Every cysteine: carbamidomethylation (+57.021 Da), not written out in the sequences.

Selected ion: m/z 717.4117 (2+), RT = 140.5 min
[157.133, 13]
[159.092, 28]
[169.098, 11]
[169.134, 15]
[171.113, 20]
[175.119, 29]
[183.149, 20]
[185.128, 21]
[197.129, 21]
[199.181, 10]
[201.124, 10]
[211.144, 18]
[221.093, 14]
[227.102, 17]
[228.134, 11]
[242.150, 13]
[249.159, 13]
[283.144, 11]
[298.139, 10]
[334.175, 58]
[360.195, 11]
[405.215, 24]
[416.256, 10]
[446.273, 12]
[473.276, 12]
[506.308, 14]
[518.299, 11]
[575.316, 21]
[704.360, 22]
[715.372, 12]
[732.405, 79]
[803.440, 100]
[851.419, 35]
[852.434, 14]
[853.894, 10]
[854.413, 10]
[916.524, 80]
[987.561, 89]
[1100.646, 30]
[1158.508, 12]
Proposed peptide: LGYLAIAPELFAR
Confidence: firm, 99%
Calculated monoisotopic mass: 1432.8078 Da
Cleavages seen: 8 of 12
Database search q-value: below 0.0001
From protein: Carboxymethylenebutenolidase (Dienelactone hydrolase) (Rmet_2622, Q1LK27)
Residues: 101-113
Species: Cupriavidus metallidurans
Observed mass: 1432.809 Da
Order not shown by the fragments: L1-G2, P8-E9, L10-A12
Peaks accounted for: 157.133 (int LA-CO) | 169.098 (int AP) | 171.113 (b2) | 175.119 (y1) | 185.128 (int LA) | 221.093 (int GY) | 227.102 (int PE) | 298.139 (int APE) | 334.175 (b3) | 405.215 (int GYLA) | 506.308 (y4) | 518.299 (b5) | 715.372 (y6-NH3) | 732.405 (y6) | 803.440 (y7) | 916.524 (y8) | 987.561 (y9) | 1100.646 (y10)

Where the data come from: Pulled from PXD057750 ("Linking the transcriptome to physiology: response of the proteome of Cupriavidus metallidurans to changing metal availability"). Taxonomy: Cupriavidus metallidurans CH34. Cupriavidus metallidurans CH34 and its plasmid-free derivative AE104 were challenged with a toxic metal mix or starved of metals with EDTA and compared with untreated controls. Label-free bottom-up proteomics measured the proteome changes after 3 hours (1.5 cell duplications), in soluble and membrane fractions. Experimental condition: medium: Tris-buffered mineral salt medium with sodium gluconate. The proteins had been digested by trypsin. Instrument used: Orbitrap Exploris 480. Fragmentation used: HCD.